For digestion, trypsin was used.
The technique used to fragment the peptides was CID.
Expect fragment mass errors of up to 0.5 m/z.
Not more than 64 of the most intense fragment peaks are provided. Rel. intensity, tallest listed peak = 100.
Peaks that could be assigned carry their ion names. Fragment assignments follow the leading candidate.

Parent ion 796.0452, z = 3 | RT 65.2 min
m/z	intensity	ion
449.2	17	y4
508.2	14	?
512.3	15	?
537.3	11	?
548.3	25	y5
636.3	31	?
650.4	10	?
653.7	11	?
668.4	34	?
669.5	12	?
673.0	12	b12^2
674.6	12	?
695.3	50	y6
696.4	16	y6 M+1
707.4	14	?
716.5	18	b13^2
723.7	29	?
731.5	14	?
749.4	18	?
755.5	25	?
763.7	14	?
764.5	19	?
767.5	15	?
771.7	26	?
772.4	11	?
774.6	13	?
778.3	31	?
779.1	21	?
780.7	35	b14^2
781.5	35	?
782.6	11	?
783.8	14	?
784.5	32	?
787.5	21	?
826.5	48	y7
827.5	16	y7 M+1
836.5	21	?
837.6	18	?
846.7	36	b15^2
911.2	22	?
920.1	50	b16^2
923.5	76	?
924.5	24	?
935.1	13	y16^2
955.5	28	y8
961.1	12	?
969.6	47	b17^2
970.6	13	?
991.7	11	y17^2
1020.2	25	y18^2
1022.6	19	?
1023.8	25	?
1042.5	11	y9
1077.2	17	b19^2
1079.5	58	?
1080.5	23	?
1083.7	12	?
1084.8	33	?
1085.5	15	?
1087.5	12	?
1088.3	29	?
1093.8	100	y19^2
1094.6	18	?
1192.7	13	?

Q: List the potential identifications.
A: VTFGIRPEDVDDSEMFVNTSK (almost certain, 99%)

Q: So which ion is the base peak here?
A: m/z 1093.8 is identified as y19^2, representing the last 19 residues (FGIRPEDVDDSEMFVNTSK), charge 2+.